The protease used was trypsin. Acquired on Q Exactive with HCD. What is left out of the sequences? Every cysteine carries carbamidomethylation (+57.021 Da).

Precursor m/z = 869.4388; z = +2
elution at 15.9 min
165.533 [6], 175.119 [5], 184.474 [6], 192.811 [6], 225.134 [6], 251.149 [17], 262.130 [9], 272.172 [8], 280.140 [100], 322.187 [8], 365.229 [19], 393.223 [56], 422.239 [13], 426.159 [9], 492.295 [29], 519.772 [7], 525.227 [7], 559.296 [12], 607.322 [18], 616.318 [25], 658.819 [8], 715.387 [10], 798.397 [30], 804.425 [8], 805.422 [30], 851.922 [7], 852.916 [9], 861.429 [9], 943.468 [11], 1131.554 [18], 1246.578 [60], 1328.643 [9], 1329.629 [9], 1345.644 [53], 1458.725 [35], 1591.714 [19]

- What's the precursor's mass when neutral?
  A neutral mass of 1736.863 Da follows from (m/z − 1.00728) × 2.

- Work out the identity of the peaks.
  422.24 [y3], 559.30 [y4], 616.32 [y5], 715.39 [y6], 943.47 [y8], 1131.55 [y10], 1246.58 [y11], 1345.64 [y12], 1458.73 [y13], 798.40 [y14++], 280.14 [b3], 393.22 [b4], 492.30 [b5], 607.32 [b6], 658.82 [b13++], 262.13 [b3-H2O], 365.23 [a4], 251.15 [HL internal], 322.19 [AHL internal]

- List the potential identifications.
  1. AAHLVDSTNNVGHFQK | 99%

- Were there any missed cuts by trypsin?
  No, none.